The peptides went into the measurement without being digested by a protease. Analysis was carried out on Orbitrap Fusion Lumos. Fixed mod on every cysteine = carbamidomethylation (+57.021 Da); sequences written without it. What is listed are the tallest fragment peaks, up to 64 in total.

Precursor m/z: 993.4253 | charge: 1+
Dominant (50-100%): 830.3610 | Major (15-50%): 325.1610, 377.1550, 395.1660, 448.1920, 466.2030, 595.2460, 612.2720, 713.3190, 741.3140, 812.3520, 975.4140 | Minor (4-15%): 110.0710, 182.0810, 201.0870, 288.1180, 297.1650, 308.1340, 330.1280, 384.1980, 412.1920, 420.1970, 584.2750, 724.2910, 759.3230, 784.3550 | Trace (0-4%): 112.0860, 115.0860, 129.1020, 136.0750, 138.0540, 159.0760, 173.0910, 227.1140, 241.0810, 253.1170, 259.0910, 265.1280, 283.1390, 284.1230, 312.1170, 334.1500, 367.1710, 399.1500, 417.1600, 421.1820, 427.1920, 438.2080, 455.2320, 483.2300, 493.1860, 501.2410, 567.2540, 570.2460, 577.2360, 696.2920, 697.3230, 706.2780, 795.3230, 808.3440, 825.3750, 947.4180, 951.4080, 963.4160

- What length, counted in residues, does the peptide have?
  9 residues in total.

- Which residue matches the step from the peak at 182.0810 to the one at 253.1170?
  The distance between the peaks is 71.0360, which fits the residue mass of alanine (A), 71.0371.

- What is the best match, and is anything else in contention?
  1. (pyro)-QGRSAEEAY 99%

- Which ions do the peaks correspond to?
  112.0860 Imm-R-NH3; 136.0750 Imm-Y; 159.0760 internal SA; 173.0910 internal AE-CO; 182.0810 y1+; 201.0870 internal AE; 241.0810 internal EE-H2O; 253.1170 y2+; 259.0910 internal EE; 288.1180 internal SAE; 297.1650 a3+; 312.1170 internal AEE-H2O; 325.1610 b3+; 330.1280 internal AEE; 384.1980 a4+; 395.1660 b4-NH3+; 412.1920 b4+; 417.1600 internal SAEE; 455.2320 a5+; 466.2030 b5-NH3+; 483.2300 b5+; 584.2750 a6+; 595.2460 b6-NH3+; 612.2720 b6+; 713.3190 a7+; 724.2910 b7-NH3+; 741.3140 b7+; 784.3550 a8+; 795.3230 b8-NH3+; 808.3440 y7-NH3+; 812.3520 b8+; 825.3750 y7+; 975.4140 p-H2O+

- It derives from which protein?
  NF-kappa-B-repressing factor (NKRF, O15226, Homo sapiens), residues 537 to 545.

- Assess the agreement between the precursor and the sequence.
  Calculation gives m/z 993.4272, hence an error of -1.9 ppm.

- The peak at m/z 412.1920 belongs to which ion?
  m/z 412.1920 is identified as b4+, representing the first 4 residues (QGRS), charge 1+.